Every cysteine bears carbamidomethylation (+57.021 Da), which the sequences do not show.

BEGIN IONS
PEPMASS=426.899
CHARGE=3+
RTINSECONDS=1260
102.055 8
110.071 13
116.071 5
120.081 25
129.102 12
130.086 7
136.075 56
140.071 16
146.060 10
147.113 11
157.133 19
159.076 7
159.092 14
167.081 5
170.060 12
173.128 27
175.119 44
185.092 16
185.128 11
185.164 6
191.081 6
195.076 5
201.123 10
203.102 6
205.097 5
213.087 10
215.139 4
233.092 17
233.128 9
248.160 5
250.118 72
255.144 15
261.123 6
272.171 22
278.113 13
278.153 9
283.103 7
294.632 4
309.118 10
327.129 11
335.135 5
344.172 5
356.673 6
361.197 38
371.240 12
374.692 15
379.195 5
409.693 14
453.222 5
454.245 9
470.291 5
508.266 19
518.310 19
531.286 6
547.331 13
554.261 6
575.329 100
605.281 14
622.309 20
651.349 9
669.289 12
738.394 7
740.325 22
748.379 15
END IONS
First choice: HLSLAPEVEQR, 0.90
Modified residues: none | Theoretical neutral mass: 1277.6728 Da | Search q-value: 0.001 | Observed mass: 1277.675 Da | Order not shown by the fragments: H1-A5, P6-E7, V8-Q10
Identified fragments:
Imm-E 102.055
Imm-H 110.071
y1 175.119
y6^2+ 379.195
y4 531.286

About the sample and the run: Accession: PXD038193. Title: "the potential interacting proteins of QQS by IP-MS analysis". The sample derives from Arabidopsis thaliana. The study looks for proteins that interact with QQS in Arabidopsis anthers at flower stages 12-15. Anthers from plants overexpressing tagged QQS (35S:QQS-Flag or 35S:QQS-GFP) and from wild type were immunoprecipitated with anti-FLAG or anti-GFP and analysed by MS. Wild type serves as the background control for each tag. Proteolysis was carried out with trypsin. Tandem mass spectra were obtained on LTQ by means of HCD fragmentation.